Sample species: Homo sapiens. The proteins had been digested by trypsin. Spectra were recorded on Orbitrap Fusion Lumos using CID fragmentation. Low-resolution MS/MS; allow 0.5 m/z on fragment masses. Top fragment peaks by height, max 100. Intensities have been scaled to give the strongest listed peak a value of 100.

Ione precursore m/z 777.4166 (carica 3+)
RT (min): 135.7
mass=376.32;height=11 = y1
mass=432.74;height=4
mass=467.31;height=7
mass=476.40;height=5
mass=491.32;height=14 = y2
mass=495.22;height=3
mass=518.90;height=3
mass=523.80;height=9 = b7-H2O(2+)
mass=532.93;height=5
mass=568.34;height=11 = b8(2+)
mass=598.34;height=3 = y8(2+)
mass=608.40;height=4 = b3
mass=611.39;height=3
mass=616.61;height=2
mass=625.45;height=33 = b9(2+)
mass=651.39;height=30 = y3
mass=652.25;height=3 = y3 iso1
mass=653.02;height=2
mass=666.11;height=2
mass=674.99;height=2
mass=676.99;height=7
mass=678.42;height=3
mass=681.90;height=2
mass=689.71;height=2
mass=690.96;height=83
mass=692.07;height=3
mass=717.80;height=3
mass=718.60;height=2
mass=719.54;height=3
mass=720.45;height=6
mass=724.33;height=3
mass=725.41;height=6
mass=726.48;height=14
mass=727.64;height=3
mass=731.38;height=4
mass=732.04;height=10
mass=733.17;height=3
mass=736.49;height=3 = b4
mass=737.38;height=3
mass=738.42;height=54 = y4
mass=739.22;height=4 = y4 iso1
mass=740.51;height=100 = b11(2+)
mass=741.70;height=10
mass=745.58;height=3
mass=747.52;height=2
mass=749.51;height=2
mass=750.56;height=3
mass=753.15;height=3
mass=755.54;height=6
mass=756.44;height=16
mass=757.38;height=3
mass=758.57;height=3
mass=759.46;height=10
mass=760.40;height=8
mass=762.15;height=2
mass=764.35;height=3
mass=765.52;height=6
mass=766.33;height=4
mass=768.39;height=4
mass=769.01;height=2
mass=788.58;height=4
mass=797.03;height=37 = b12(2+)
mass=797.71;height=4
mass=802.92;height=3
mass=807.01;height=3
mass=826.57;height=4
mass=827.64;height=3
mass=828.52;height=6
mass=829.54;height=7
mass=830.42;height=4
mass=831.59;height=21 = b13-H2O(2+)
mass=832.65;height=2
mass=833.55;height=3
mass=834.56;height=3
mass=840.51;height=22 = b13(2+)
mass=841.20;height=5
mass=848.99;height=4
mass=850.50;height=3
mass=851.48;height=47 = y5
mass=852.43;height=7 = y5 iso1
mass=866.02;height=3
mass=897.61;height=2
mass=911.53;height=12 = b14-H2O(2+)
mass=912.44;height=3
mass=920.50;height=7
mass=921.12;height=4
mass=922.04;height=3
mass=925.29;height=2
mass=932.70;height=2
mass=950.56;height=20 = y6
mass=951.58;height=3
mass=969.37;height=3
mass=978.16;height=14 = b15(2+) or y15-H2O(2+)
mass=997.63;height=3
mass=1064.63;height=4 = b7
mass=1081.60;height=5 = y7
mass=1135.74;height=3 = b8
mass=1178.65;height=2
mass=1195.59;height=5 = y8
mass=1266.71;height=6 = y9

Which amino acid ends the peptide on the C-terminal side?
That is lysine (K).

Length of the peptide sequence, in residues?
The peptide has 16 residues.

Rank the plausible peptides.
[+229.1629]-QHLQQSIANMVLSC[+57.0215]DK[+229.1629]
How sure: near certain